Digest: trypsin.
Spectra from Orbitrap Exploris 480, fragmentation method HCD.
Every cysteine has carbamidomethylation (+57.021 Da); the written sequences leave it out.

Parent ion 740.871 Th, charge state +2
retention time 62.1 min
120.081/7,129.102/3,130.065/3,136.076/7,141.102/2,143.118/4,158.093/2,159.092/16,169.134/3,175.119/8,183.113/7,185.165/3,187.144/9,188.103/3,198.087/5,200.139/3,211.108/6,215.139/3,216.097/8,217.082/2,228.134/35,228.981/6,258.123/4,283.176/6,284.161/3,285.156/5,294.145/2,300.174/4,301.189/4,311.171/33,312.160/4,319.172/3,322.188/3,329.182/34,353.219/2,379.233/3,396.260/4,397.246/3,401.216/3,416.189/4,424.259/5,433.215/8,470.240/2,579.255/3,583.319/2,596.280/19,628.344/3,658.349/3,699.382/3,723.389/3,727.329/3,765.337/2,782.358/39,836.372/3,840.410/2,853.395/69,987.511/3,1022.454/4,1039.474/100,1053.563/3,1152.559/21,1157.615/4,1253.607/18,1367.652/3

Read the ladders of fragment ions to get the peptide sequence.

The precursor sits at m/z 740.871 with charge 2+, so the neutral mass is 1479.727 Da.

y ladder, read from the C-terminal end, beginning with water plus a proton (19.018):
y1 175.119: +156.101 = R
y3 319.172: +144.053 = a gap consistent with G + S
y4 433.215: +114.043 = N
y5 596.280: +163.065 = Y
y6 782.358: +186.078 = W
y7 853.395: +71.037 = A
y8 1039.474: +186.079 = W
y9 1152.559: +113.085 = L/I
y10 1253.607: +101.048 = T
y11 1367.652: +114.045 = N
Remaining mass between the last y ion and MH+: 113.08 = L/I

The b ions, taken from the N-terminus, build up from a proton (1.007):
b2 228.134: +227.127 = a gap consistent with A + R, or L/I + N, or Q + V
b3 329.182: +101.048 = T
b5 628.344: +299.162 = a gap consistent with L/I + W
b6 699.382: +71.038 = A

Together the steps give LNTLWAWYN[144.053 Da]R, with each open stretch written as its mass. I and L are not distinguished.

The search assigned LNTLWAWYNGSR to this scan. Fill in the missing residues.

144.053 = GS (calculated 144.053)
Calculated mass 1479.726 Da; observed 1479.727 Da.

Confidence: 0.99
Fragment ions:
136.076 imm(Y)
158.093 y1-NH3
159.092 imm(W)
175.119 y1
187.144 internal-TL-CO
188.103 internal-NT-CO
198.087 internal-NT-H2O
200.139 a2
211.108 b2-NH3
215.139 internal-TL
216.097 internal-NT
228.134 b2
258.123 internal-WA
301.189 a3
311.171 b3-H2O
319.172 y3
329.182 b3
401.216 internal-TLW
416.189 y4-NH3
424.259 b4-H2O
433.215 y4
579.255 y5-NH3
596.280 y5
628.344 b5
699.382 b6
765.337 y6-NH3
782.358 y6
836.372 y7-NH3
853.395 y7
1022.454 y8-NH3
1039.474 y8
1152.559 y9
1253.607 y10
1367.652 y11